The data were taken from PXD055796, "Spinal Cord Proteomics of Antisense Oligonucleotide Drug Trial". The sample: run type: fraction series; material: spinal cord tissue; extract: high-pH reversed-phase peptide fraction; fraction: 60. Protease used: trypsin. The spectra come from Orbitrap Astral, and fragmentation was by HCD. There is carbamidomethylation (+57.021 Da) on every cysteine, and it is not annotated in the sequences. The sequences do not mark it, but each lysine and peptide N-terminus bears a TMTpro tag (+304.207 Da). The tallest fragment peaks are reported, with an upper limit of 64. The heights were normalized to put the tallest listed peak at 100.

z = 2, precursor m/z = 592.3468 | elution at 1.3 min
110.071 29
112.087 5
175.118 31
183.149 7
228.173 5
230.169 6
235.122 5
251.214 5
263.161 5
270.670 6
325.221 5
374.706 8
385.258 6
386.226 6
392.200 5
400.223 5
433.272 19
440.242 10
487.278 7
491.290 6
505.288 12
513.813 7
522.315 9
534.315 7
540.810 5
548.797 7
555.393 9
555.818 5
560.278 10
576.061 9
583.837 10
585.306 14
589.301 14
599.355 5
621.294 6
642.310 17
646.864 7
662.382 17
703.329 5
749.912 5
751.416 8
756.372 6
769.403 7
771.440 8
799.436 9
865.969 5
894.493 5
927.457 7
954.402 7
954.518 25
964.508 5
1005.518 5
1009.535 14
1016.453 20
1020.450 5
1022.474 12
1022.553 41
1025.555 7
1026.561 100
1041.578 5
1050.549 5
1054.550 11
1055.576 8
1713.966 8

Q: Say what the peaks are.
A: 175.12 y1 +R; 385.26 y3 +PI; 522.32 y4 +H; 751.42 y6 +TQ; 433.27 b1 +Q; 534.32 b2 +T; 662.38 b3 +Q; 799.44 b4 +H; 400.22 b4^2; 505.29 b6^2 +PI; 440.24 b5-NH3^2; 771.44 a4; 583.84 prec-NH3^2; 110.07 immonium H; 112.09 immonium R-NH3

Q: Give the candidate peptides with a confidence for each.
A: QTQHPIR
Conf.: 90%

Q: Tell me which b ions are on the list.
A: b1, b2, b3, b4 and b6.

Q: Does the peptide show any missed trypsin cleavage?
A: Missed cleavages: none.

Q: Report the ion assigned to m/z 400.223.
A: The peak at m/z 400.223 belongs to b4^2, i.e. the first 4 residues (QTQH), charge 2+.